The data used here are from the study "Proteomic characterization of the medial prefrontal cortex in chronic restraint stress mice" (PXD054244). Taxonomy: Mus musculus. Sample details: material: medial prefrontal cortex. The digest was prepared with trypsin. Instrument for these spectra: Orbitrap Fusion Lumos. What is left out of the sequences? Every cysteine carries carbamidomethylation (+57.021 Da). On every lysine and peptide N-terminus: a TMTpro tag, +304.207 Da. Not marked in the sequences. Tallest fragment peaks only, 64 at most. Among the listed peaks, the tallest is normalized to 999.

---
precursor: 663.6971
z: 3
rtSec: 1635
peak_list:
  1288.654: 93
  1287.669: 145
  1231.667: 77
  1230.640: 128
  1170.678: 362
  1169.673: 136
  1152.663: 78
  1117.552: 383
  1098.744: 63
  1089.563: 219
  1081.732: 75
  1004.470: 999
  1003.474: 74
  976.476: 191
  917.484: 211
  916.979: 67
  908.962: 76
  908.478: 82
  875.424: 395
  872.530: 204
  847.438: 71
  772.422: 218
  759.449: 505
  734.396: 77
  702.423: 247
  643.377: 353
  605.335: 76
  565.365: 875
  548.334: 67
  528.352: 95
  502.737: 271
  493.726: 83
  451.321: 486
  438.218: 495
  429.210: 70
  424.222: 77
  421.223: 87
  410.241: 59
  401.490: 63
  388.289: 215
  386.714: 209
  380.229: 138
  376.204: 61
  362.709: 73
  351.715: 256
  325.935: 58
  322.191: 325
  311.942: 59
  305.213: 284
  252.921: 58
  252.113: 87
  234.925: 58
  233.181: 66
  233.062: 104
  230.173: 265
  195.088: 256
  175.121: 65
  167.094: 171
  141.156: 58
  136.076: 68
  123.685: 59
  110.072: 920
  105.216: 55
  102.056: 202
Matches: {"SIHCAPM[Oxidation]LSDILRR": "tentative, 40%"}
Neutral mass: 1988.069 Da
Explained peaks:
110.072	H immonium
759.449	y6
1117.552	b7
872.530	y7
380.229	y6^2+
1230.640	b8
175.121	y1